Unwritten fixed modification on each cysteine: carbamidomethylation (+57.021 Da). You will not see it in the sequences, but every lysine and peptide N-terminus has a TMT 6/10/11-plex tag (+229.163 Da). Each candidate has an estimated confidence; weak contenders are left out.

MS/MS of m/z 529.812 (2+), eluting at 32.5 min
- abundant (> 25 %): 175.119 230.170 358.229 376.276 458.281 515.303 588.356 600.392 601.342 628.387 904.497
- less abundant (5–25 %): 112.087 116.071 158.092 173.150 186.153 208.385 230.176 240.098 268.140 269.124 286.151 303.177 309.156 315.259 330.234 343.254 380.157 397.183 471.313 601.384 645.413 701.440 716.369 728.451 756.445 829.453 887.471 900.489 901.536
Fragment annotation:
112.087,immonium R-17
158.092,y1-17
175.119,y1
230.170,tag ion
286.151,y2-17
303.177,y2
315.259,a1
343.254,b1
458.281,b2
515.303,b3
600.392,a4
601.342,y5
628.387,b4
716.369,y6
728.451,a5
756.445,b5
Candidate: LDGLQQR
Confidence: almost certain
Molecular formula: C42[13C]4H80N13[15N]O14
Intensity explained: 61%
Species: Homo sapiens
Precursor neutral mass: 1057.609 Da
Residues the ladder does not order: none

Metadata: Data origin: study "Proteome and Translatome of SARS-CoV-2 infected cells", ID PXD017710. The sample is from Homo sapiens. Sample details: run type: fraction series; material: cells; fraction: 4. The digesting enzyme was trypsin. Recorded with HCD fragmentation (instrument: Q Exactive HF).